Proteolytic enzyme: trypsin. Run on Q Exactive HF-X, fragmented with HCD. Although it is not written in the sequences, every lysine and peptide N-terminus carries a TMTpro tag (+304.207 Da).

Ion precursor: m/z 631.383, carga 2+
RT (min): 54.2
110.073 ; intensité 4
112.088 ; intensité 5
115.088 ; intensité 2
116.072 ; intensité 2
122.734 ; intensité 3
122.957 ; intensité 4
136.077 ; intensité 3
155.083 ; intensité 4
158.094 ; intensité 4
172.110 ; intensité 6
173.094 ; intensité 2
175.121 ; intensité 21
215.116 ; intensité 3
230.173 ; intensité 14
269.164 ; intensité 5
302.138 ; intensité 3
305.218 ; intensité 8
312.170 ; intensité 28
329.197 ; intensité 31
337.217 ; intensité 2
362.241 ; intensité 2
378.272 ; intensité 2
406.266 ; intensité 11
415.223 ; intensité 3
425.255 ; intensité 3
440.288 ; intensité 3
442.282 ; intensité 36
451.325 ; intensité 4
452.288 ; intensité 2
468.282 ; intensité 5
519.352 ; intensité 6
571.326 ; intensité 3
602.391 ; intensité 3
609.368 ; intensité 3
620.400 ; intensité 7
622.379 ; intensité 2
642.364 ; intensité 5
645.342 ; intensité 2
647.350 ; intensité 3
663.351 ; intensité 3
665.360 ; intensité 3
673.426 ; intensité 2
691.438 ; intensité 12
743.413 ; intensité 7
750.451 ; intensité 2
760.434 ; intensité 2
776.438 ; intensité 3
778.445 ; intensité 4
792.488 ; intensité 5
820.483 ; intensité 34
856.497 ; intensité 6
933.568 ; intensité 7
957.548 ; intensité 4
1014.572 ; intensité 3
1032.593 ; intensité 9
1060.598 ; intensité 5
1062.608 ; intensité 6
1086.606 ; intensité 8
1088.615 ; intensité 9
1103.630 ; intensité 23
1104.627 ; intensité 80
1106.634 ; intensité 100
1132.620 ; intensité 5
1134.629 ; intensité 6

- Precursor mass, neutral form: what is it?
  Result 1260.751 Da; calc: (m/z − 1.00728) × 2.

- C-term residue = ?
  R, that is, arginine.

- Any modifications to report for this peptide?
  No modifications to list.

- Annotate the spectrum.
  y1 +R 175.121
y3 +PG 329.197
y4 +I 442.282
y5 +E 571.326
y6 +A 642.364
y7 +T 743.413
y8 +I 856.497
b1 +T 406.266
b2 +I 519.352
b3 +T 620.400
b4 +A 691.438
b5 +E 820.483
b6 +I 933.568
y1-17 158.094
y2-17 215.116
y3-17 312.170
y4-17 425.255
b3-18 602.391
b4-18 673.426
a1 378.272
a5 792.488
parent-18^2+ 622.379
TAE internal 302.138
ITAE internal 415.223
immonium R-17 112.088
intact tag 305.218

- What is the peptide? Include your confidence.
  TITAEIPGR
Estimated probability: 0.99

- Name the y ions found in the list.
  y1, y3, y4, y5, y6, y7 and y8.

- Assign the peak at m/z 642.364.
  The signal at m/z 642.364 is annotated y6: the last 6 residues (AEIPGR), charge 1+.

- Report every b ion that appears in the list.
  b1, b2, b3, b4, b5 and b6.